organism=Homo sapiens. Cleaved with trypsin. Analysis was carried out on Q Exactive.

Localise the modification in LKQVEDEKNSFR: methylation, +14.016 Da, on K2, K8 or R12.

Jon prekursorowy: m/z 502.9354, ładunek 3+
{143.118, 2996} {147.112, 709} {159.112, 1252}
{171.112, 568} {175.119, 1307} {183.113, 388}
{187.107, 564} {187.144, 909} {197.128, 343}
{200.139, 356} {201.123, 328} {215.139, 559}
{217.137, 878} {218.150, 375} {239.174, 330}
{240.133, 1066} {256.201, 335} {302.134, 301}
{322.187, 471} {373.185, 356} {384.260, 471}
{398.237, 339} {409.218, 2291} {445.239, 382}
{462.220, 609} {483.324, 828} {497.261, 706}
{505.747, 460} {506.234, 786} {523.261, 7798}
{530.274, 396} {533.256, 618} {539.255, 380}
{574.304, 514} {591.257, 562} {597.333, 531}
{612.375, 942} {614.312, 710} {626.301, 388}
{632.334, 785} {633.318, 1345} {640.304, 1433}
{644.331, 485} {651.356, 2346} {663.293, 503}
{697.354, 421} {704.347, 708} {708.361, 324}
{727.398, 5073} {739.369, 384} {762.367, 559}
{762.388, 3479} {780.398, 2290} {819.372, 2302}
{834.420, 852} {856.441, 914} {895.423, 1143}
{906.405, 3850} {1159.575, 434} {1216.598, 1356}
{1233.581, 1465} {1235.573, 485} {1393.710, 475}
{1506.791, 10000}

It is K2, and not K8, that fits y5+ at 651.356, b6+ at 727.398 and y6+ at 780.398. Fits K2, not R12: y4+ at 523.261, y5+ at 651.356 and b6+ at 727.398. The modification is located at K2, i.e. LK[+14.0157]QVEDEKNSFR.

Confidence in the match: strong, 90%
Matched peaks:
y1+ 175.119
y2+ 322.187
y3+ 409.218
y4+ 523.261
y5+ 651.356
y6+ 780.398
y7+ 895.423
y10++ 626.301
y11+ 1393.710
y11++ 697.354
b2+ 256.201
b3+ 384.260
b4+ 483.324
b5+ 612.375
b6+ 727.398
b7+ 856.441
y4-NH3+ 506.234
y6-H2O+ 762.388
y10-H2O+ 1233.581
b2-NH3+ 239.174
parent-NH3+++ 497.261
parent+ 1506.791